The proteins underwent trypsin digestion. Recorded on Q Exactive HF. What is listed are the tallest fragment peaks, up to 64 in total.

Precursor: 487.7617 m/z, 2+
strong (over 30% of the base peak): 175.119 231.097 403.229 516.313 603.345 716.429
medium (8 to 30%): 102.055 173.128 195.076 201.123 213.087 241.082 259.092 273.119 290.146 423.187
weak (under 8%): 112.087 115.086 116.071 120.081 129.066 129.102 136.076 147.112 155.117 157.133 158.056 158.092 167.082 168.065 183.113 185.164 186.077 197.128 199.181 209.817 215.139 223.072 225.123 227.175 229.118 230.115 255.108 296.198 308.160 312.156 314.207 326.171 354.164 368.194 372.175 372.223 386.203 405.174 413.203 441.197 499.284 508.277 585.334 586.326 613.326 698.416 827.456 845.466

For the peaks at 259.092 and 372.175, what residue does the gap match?
gap=113.083; residue=leucine or isoleucine (L/I); residue mass=113.084

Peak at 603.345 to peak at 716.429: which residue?
The step is 113.084; leucine or isoleucine (L/I) has residue mass 113.084 and matches it.

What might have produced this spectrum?
EQ[+0.9840]LSLLDR (99%)

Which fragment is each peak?
102.055	a1
112.087	immonium R-NH3
158.092	y1-NH3
173.128	LS-CO internal
175.119	y1
183.113	LS-H2O internal
199.181	LL-CO internal
201.123	LS internal
227.175	LL internal
229.118	LD internal
231.097	a2
241.082	b2-H2O
259.092	b2
273.119	y2-NH3
290.146	y2
296.198	LSL-H2O internal
314.207	LSL internal
354.164	b3-H2O
372.175	b3
386.203	y3-NH3
403.229	y3
441.197	b4-H2O
499.284	y4-NH3
516.313	y4
585.334	y5-H2O
603.345	y5
698.416	y6-H2O
716.429	y6
827.456	y7-H2O
845.466	y7

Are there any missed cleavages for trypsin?
No, none.

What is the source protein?
Alpha-1-antichymotrypsin (SERPINA3, P01011), residues 145 to 152.

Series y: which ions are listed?
y1, y2, y3, y4, y5, y6 and y7.